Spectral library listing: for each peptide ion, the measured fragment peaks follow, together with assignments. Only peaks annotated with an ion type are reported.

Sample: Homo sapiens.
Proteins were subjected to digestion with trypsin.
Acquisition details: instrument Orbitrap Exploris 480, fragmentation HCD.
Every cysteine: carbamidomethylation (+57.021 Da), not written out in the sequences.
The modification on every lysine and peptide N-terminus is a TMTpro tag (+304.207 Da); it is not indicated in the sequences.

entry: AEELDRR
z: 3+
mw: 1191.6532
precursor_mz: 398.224
data:
  112.087: 0.167  # immonium R-NH3
  158.092: 0.197  # y1-NH3
  166.113: 0.488  # y2++
  175.119: 1.000  # y1
  280.169: 0.069  # y4++
  305.214: 0.446  # cleaved tag
  314.194: 0.149  # y2-NH3
  331.220: 0.092  # y2
  344.690: 0.073  # y5++
  348.256: 0.079  # a1
  376.251: 0.258  # b1
  429.220: 0.128  # y3-NH3
  505.294: 0.111  # b2
  542.304: 0.099  # y4-NH3
  634.336: 0.104  # b3
  671.345: 0.080  # y5-NH3
  800.389: 0.103  # y6-NH3
How sure: 0.95

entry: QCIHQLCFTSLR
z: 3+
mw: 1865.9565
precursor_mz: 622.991
data:
  110.071: 1.000  # immonium H
  120.080: 0.146  # immonium F
  158.092: 0.055  # y1-NH3
  175.118: 0.334  # y1
  266.124: 0.063  # HQ internal
  271.176: 0.035  # y2-NH3
  288.202: 0.030  # y2
  305.214: 0.155  # cleaved tag
  422.226: 0.139  # b4++
  433.272: 0.243  # b1
  476.282: 0.066  # y4
  486.255: 0.166  # b5++
  542.797: 0.037  # b6++
  565.305: 0.063  # a2
  581.293: 0.027  # y9++
  593.302: 0.459  # b2
  678.391: 0.149  # a3
  706.386: 0.367  # b3
  783.379: 0.321  # y6
  815.451: 0.035  # a4
  843.443: 0.073  # b4
  896.463: 0.365  # y7
  1007.497: 0.095  # y8-NH3
  1024.521: 0.329  # y8
  1144.557: 0.036  # y9-NH3
  1161.581: 0.186  # y9
  1274.662: 0.033  # y10
  1434.694: 0.030  # y11
  1435.698: 0.031  # y11 isotope
How sure: 0.99